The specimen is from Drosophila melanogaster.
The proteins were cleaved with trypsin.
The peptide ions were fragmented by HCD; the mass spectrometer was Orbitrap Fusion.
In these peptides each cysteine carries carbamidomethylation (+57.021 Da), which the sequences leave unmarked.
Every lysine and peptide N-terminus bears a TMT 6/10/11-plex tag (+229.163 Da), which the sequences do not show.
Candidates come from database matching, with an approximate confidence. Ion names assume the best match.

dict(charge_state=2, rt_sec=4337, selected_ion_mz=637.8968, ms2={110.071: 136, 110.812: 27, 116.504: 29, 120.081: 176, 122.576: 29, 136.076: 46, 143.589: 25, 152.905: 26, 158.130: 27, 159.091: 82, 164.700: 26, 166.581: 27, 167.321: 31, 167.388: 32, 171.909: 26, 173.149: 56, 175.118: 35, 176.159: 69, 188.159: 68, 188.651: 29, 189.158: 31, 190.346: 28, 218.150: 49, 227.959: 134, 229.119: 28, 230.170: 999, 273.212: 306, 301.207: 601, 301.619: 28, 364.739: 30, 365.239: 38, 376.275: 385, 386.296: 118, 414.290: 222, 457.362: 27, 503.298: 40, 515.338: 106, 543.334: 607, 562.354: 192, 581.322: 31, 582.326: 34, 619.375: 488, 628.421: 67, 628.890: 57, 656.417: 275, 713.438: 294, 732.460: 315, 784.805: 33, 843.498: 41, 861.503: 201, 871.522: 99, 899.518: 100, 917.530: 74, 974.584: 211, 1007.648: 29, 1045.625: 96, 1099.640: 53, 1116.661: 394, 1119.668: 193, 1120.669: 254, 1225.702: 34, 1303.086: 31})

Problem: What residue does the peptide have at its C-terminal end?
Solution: K (lysine).

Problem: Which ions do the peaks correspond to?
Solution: 159.09 = immonium W; 230.17 = intact tag; 273.21 = a1; 301.21 = b1; 376.28 = y1; 386.30 = a2; 414.29 = b2; 515.34 = a3; 543.33 = b3; 562.35 = y2; 619.38 = y3; 628.42 = a4; 628.89 = p-H2O^2; 656.42 = b4; 713.44 = b5; 732.46 = y4; 843.50 = y5-H2O; 861.50 = y5; 871.52 = a6; 899.52 = b6; 974.58 = y6

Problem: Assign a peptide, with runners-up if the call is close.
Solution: AIELGWK
Confidence: 0.99

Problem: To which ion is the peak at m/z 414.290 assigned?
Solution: The peak at m/z 414.290 is assigned to b2, which represents the first 2 residues (AI), charge 1+.